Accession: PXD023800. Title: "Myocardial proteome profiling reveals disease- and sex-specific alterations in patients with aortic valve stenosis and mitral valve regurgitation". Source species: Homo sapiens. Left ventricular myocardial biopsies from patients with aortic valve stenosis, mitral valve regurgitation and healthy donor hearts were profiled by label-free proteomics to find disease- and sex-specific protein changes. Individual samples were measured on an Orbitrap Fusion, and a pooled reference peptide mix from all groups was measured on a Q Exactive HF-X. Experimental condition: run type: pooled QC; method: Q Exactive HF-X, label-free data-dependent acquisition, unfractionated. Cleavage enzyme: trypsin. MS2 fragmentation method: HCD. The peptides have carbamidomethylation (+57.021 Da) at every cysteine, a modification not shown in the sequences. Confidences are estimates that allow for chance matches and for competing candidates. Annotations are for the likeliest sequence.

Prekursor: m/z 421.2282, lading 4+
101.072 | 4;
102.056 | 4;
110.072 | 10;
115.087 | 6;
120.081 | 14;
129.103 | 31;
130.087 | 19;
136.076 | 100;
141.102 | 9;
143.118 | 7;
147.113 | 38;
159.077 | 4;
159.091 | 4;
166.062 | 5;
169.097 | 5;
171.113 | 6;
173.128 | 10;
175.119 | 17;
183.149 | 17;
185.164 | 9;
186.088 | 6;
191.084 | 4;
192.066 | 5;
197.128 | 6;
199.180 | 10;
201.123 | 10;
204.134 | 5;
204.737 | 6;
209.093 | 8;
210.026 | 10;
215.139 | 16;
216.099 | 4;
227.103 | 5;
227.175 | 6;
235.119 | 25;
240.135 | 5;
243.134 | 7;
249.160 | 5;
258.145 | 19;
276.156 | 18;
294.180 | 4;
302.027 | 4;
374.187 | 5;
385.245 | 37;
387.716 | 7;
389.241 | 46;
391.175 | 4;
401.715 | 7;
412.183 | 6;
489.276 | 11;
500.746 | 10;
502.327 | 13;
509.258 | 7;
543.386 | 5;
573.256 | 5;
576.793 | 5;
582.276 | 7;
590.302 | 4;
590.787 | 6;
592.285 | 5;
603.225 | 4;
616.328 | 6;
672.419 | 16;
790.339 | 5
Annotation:
147.113 → y1 +K
276.156 → y2 +E
389.241 → y3 +L
502.327 → y4 +I
235.119 → b2 +PH
592.285 → b6
401.715 → b8^2+ +PI
509.258 → b10^2+ +TN
590.787 → b11^2+ +Y
129.103 → y1-H2O
130.087 → y1-NH3
258.145 → y2-H2O
500.746 → b10-NH3^2+
582.276 → b11-NH3^2+
197.128 → int. IT-H2O
199.180 → int. IL-CO
215.139 → int. IT
216.099 → int. TN
227.175 → int. IL
243.134 → int. LE
102.056 → immonium E
110.072 → immonium H
136.076 → immonium Y
What it could be:
- PHDGGKPITNYILEK	99%
Chemical formula: C76H120N20O23
Backbone bonds with an ion: 8 of 14
Protein match: Titin (TTN, Q8WZ42)
Protein positions: 17962-17976
Observed mass: 1680.884 Da